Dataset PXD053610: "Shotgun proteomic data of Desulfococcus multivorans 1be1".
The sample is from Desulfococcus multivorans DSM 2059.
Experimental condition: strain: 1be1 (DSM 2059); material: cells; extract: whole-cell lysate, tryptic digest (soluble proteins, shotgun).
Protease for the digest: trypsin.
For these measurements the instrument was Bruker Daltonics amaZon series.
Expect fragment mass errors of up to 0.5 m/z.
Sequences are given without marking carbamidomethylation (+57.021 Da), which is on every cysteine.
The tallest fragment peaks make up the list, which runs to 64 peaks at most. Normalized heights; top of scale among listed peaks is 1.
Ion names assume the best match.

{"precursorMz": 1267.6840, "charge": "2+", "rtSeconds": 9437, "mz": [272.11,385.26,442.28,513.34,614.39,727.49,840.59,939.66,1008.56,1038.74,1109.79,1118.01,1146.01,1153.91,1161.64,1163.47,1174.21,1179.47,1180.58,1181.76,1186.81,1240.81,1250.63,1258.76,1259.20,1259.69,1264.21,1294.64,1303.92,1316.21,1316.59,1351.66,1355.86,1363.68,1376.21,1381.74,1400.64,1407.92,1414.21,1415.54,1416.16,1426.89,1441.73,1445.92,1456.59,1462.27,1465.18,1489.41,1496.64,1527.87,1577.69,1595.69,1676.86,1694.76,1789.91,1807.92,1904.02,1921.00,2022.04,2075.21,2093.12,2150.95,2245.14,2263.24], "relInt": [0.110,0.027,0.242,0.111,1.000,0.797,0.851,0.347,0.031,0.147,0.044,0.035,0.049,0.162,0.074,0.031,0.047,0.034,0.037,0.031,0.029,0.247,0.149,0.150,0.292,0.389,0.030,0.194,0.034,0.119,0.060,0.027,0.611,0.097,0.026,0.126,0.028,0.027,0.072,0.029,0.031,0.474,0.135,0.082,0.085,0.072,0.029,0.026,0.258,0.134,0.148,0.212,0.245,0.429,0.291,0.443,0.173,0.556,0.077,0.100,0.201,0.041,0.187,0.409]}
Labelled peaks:
  272.11 y(2)
  442.28 y(4)
  513.34 y(5)
  614.39 y(6)
  727.49 y(7)
  840.59 y(8)
  939.66 y(9)
  1038.74 y(10)
  1153.91 y(11)
  1240.81 y(12)
  1355.86 y(13)
  1426.89 y(14)
  1527.87 y(15)
  1179.47 b(11)
  1294.64 b(12)
  1381.74 b(13)
  1496.64 b(14)
  1595.69 b(15)
  1694.76 b(16)
  1807.92 b(17)
  1921.00 b(18)
  2022.04 b(19)
  2093.12 b(20)
  2263.24 b(22)
  1161.64 b(11)-H2O
  1363.68 b(13)-H2O
  1577.69 b(15)-H2O
  1676.86 b(16)-H2O
  1789.91 b(17)-H2O
  1904.02 b(18)-NH3
  2075.21 b(20)-H2O
  2245.14 b(22)-H2O
  1258.76 p-H2O^2+
Candidate peptides:
1. IIGTNSYEETADSDVVIITAGIPR: 0.99
PTMs: none
Molecular formula: C110H180N28O40
Theoretical neutral mass: 2533.2912 Da
Precursor mass error: +24.6 ppm
Share of listed intensity explained: 82%
Neutral mass: 2533.353 Da